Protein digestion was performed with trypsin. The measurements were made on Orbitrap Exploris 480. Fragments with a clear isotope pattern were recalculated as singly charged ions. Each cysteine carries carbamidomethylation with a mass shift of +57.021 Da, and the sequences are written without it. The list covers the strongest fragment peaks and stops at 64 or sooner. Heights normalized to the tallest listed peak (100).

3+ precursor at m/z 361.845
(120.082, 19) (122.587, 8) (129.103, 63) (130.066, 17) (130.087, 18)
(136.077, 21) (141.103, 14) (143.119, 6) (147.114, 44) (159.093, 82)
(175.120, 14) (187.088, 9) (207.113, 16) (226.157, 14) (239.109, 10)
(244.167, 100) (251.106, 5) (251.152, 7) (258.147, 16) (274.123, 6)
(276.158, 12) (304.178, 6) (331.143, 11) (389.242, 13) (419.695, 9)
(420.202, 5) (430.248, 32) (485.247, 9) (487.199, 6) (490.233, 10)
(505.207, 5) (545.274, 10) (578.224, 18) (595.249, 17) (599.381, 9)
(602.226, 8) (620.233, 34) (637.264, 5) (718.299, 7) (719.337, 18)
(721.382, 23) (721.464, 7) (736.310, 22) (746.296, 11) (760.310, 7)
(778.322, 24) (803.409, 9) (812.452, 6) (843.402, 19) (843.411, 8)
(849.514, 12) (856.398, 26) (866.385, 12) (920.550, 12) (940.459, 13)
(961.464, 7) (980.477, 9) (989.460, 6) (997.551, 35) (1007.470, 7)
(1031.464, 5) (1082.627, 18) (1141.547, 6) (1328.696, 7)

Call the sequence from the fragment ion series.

Since the precursor at m/z 361.845 has charge 3+, its neutral mass is 1082.513 Da.

Take water plus a proton (19.018) as the start and read the y series from the C-terminus:
y1 147.114: +128.096 = K
y2 244.167: +97.053 = P
y3 430.248: +186.081 = W
y4 545.274: +115.026 = D
y6 719.337: +174.063 = maybe S + S
y7 856.398: +137.061 = H
Remainder from the last y ion to MH+: 227.12 = possibly A + R, or L/I + N, or Q + V (order not shown)

Combined: [gap 227.12]H[gap 174.063]DWPK. These steps give only the mass of each gap.

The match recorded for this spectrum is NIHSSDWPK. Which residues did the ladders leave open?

227.12 = NI (calculated 227.127)
174.063 = SS (calculated 174.064)
Whole peptide: calculated 1082.515 Da, measured 1082.513.

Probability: 0.99
Annotation: y1 = 147.114, y2 = 244.167, y2++ = 122.587, y3 = 430.248, y4 = 545.274, y6 = 719.337, y7 = 856.398, y8++ = 485.247, y1-H2O = 129.103, y1-NH3 = 130.087, y2-H2O = 226.157, y3-NH3++ = 207.113, y7-H2O++ = 419.695, b6-NH3 = 637.264, imm. W = 159.093